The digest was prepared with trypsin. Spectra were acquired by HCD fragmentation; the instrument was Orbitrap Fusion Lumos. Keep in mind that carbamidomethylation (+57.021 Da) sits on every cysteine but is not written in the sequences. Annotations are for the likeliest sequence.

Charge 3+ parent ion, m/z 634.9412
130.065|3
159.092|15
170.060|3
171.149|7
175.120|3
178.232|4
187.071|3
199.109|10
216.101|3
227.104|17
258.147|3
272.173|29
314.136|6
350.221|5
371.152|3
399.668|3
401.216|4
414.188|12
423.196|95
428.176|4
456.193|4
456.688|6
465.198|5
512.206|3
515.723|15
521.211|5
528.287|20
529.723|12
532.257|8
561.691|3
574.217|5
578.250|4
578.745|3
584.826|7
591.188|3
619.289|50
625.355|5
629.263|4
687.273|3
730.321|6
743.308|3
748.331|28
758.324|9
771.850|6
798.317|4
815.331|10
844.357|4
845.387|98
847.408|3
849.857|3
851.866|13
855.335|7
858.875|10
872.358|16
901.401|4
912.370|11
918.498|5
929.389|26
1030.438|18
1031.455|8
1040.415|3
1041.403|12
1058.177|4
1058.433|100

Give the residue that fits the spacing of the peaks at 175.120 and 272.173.
The observed gap, 97.053, agrees with the residue mass of proline (P), 97.053.

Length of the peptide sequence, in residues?
The peptide has 17 residues.

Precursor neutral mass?
1901.802 Da = 3 × (m/z − 1.00728).

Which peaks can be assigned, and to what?
175.120: y1
272.173: y2
401.216: y3
532.257: y4
619.289: y5
748.331: y6
845.387: y7
423.196: y7(2+)
1031.455: y9
858.875: y16(2+)
758.324: b6
929.389: b9
465.198: b9(2+)
1058.433: b10
529.723: b10(2+)
578.250: b11(2+)
730.321: y6-H2O
414.188: y7-H2O(2+)
849.857: y16-H2O(2+)
371.152: b6-NH3(2+)
798.317: b7-NH3
399.668: b7-NH3(2+)
855.335: b8-NH3
428.176: b8-NH3(2+)
912.370: b9-NH3
456.193: b9-H2O(2+)
456.688: b9-NH3(2+)
1040.415: b10-H2O
1041.403: b10-NH3
521.211: b10-NH3(2+)
1030.438: a10
629.263: precursor-NH3(3+)
187.071: internal-GE
199.109: internal-EP-CO
227.104: internal-EP
314.136: internal-PES
574.217: internal-PESME
159.092: Imm-W

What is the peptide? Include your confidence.
1) WGQRDDGGGEPESMEPR: 99%

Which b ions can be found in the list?
b6, b9, b10 and b11.

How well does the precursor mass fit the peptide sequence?
theoretical_mz=634.9394; error=+2.9 ppm.

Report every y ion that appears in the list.
y1, y2, y3, y4, y5, y6, y7, y9 and y16.

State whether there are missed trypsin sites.
1, C-terminal to R4.